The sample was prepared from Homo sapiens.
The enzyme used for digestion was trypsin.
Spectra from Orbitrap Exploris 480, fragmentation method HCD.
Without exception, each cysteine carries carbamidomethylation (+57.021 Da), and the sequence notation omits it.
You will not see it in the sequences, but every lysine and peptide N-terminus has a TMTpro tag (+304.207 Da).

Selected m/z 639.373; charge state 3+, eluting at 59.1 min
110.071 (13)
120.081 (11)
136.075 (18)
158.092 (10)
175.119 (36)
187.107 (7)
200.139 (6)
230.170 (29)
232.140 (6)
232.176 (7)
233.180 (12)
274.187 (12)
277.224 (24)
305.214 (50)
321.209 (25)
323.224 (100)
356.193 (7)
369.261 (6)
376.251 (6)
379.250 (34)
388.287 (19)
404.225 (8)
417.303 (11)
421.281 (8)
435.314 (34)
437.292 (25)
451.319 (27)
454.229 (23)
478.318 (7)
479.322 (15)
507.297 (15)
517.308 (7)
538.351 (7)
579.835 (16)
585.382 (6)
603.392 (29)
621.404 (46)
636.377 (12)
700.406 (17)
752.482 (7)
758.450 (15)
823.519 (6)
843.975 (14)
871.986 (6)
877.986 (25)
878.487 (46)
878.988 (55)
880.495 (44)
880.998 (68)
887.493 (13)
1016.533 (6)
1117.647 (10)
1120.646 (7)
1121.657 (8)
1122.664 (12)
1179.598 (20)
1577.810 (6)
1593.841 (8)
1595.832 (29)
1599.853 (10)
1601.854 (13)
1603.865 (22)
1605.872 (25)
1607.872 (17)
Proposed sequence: KYEELQITAGR
Estimated confidence: very high, 99%
Other possibilities: nothing close
Modifications: only the fixed ones
Calculated mass: 1915.1024 Da
Cleavages seen: 9 of 10
Precursor neutral mass: 1915.097 Da
Cleavage: one end was not made by the enzyme
Residues whose order the peaks leave open: T8-A9
Identified fragments: 136.08 = imm(Y) | 158.09 = y1-NH3 | 175.12 = y1 | 232.14 = y2 | 305.21 = whole tag | 369.26 = b1²⁺ | 404.23 = y4 | 517.31 = y5 | 579.84 = b4²⁺ | 636.38 = b5²⁺ | 700.41 = b6²⁺ | 758.45 = y7 | 887.49 = y8 | 1016.53 = y9 | 1179.60 = y10